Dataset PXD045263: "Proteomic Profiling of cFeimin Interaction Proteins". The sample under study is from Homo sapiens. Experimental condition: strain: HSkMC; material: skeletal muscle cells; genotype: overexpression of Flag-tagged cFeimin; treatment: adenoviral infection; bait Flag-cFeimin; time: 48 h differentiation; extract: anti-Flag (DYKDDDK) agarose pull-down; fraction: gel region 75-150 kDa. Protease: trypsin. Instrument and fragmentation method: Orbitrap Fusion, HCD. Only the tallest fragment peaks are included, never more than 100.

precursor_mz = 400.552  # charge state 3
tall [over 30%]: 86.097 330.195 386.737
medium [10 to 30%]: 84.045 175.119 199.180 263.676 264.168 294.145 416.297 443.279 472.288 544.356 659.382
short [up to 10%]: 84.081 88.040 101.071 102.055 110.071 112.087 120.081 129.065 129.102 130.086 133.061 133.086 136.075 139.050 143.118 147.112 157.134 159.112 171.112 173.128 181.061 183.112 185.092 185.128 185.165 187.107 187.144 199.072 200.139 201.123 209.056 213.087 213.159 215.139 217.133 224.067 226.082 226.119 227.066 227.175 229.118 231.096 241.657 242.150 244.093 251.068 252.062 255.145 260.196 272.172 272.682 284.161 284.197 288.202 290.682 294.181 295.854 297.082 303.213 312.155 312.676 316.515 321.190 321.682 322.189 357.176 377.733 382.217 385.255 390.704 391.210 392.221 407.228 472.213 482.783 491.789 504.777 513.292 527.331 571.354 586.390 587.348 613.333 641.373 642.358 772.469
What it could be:
1) YLTYDQLRK, 0.99
Chemical formula: C55H86N14O16 | Calculated monoisotopic mass: 1198.6346 Da | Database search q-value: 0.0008 | Species: Homo sapiens | Measured neutral mass: 1198.634 Da
Ion assignments:
  84.045 Q-NH3 immonium
  84.081 K-NH3 immonium
  86.097 L/I immonium
  88.040 D immonium
  101.071 Q immonium
  112.087 R-NH3 immonium
  129.102 y(1)-H2O
  130.086 y(1)-NH3
  136.075 Y immonium
  147.112 y(1)
  187.144 LT-CO internal
  200.139 y(3)-NH3^2
  215.139 LT internal
  242.150 QL internal
  244.093 DQ internal
  264.168 y(4)-NH3^2
  272.682 y(4)^2
  303.213 y(2)
  321.190 y(5)-H2O^2
  321.682 y(5)-NH3^2
  330.195 y(5)^2
  357.176 DQL internal
  416.297 y(3)
  527.331 y(4)-NH3
  544.356 y(4)
  641.373 y(5)-H2O
  642.358 y(5)-NH3
  659.382 y(5)